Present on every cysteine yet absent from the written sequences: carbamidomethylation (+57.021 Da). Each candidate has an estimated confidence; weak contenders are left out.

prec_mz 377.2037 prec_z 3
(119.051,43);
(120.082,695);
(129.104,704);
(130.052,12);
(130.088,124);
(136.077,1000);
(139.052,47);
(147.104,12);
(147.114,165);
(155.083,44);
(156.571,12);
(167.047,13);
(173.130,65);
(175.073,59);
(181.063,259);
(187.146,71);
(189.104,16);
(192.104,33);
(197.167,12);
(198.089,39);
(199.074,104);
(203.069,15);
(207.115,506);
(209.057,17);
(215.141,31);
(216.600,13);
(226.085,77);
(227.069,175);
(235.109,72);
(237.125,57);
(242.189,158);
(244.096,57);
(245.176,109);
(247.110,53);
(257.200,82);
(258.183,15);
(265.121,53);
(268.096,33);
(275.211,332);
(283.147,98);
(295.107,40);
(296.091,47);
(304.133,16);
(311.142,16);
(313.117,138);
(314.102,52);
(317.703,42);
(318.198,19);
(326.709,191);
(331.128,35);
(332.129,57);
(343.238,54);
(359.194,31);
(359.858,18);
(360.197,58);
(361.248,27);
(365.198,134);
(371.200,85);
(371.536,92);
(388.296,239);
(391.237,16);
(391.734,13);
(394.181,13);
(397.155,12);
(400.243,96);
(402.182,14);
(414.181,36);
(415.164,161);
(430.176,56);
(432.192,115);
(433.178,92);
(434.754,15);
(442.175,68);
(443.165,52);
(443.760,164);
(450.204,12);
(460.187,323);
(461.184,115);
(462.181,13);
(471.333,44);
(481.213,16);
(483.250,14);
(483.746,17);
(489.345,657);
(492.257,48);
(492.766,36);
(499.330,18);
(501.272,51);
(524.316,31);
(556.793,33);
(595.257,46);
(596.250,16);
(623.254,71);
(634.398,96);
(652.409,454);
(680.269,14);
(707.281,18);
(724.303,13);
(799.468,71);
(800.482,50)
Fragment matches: imm. Y = 136.077; y1-H2O = 129.104; imm. F = 120.082; y4 = 489.345; int SF-CO = 207.115; y5 = 652.409; y2 = 275.211; b4-H2O = 460.187; y3 = 388.296; y5^2+ = 326.709; b2-NH3 = 227.069; y1 = 147.114; y7^2+ = 443.760; int LK = 242.189; b3-H2O = 313.117; y1-NH3 = 130.088; y4^2+ = 245.176; int FY-CO = 283.147; y5-H2O = 634.398; y6^2+ = 400.243; precursor-H2O^3+ 13C = 371.536; precursor-H2O^3+ = 371.200; y2-H2O = 257.200; b2-H2O = 226.085; int SF = 235.109; b5-H2O = 623.254; int TL-CO = 187.146; int DS-CO = 175.073; b2 = 244.096; int YT-CO = 237.125; int TLK = 343.238; int YT = 265.121; int YT-H2O = 247.110; b3-NH3 = 314.102; y8^2+ = 501.272; y4-H2O = 471.333; y5-H2O^2+ = 317.703; b3 = 331.128; int TL = 215.141; y5-NH3^2+ = 318.198; y6-H2O^2+ = 391.237; int FY = 311.142; int DS = 203.069; y2-NH3 = 258.183; y7-H2O^2+ = 434.754; b8-H2O^2+ = 483.250; b6-H2O = 724.303; y6-NH3^2+ = 391.734
Sequence: QDSFYTLKK
Conf.: secure, 99%
Formula: C52H80N12O16; Error: +6.8 ppm; Bonds covered: 8 of 8; Protein's organism: Homo sapiens; Order not fixed by the main ion series: none

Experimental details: Organism of origin: Homo sapiens. Digested with trypsin. Fragmentation by HCD.